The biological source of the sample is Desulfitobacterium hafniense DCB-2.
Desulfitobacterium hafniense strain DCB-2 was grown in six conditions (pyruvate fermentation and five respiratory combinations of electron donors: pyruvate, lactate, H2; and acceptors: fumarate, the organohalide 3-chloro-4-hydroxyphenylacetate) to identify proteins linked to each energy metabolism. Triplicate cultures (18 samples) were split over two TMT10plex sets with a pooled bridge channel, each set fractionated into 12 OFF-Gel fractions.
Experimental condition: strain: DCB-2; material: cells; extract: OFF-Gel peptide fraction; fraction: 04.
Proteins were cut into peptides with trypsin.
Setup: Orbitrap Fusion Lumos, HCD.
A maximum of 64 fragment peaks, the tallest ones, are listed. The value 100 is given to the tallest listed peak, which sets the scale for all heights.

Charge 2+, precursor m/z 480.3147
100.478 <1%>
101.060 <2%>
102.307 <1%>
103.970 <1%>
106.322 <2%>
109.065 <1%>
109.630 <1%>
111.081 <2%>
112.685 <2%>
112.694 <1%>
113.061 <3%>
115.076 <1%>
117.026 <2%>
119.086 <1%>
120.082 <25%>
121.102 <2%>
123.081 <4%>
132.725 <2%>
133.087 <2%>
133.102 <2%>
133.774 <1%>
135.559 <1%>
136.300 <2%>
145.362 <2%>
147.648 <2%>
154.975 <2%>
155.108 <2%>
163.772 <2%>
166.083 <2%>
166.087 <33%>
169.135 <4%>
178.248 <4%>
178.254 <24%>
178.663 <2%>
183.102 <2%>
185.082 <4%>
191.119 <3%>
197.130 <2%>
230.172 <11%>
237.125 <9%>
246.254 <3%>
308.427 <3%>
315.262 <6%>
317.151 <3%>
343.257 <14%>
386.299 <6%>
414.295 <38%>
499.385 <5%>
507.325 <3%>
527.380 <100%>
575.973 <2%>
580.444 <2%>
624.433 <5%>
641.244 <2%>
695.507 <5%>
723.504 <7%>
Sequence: (+229.16)-IALPVAF (prob. 0.98)
Chemical formula: C45[13C]4H79N8[15N]O10; Calculated mass: 958.6054 Da; Error: +9.8 ppm; Bond coverage: 6 of 6; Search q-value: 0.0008; From protein: Adenine DNA glycosylase (Dhaf_4428, B8FVN1); Taxon: Desulfitobacterium hafniense
What each peak is:
100.478 <1%> "unassigned"
101.060 <2%> "unassigned"
102.307 <1%> "unassigned"
103.970 <1%> "unassigned"
106.322 <2%> "unassigned"
109.065 <1%> "unassigned"
109.630 <1%> "unassigned"
111.081 <2%> "unassigned"
112.685 <2%> "unassigned"
112.694 <1%> "unassigned"
113.061 <3%> "unassigned"
115.076 <1%> "unassigned"
117.026 <2%> "unassigned"
119.086 <1%> "unassigned"
120.082 <25%> "immonium F"
121.102 <2%> "unassigned"
123.081 <4%> "unassigned"
132.725 <2%> "unassigned"
133.087 <2%> "unassigned"
133.102 <2%> "unassigned"
133.774 <1%> "unassigned"
135.559 <1%> "unassigned"
136.300 <2%> "unassigned"
145.362 <2%> "unassigned"
147.648 <2%> "unassigned"
154.975 <2%> "unassigned"
155.108 <2%> "unassigned"
163.772 <2%> "unassigned"
166.083 <2%> "unassigned"
166.087 <33%> "y1"
169.135 <4%> "internal PV-28"
178.248 <4%> "unassigned"
178.254 <24%> "unassigned"
178.663 <2%> "unassigned"
183.102 <2%> "unassigned"
185.082 <4%> "unassigned"
191.119 <3%> "unassigned"
197.130 <2%> "internal PV"
230.172 <11%> "intact tag"
237.125 <9%> "y2"
246.254 <3%> "unassigned"
308.427 <3%> "unassigned"
315.262 <6%> "a1"
317.151 <3%> "unassigned"
343.257 <14%> "b1"
386.299 <6%> "a2"
414.295 <38%> "b2"
499.385 <5%> "a3"
507.325 <3%> "unassigned"
527.380 <100%> "b3"
575.973 <2%> "unassigned"
580.444 <2%> "unassigned"
624.433 <5%> "b4"
641.244 <2%> "unassigned"
695.507 <5%> "a5"
723.504 <7%> "b5"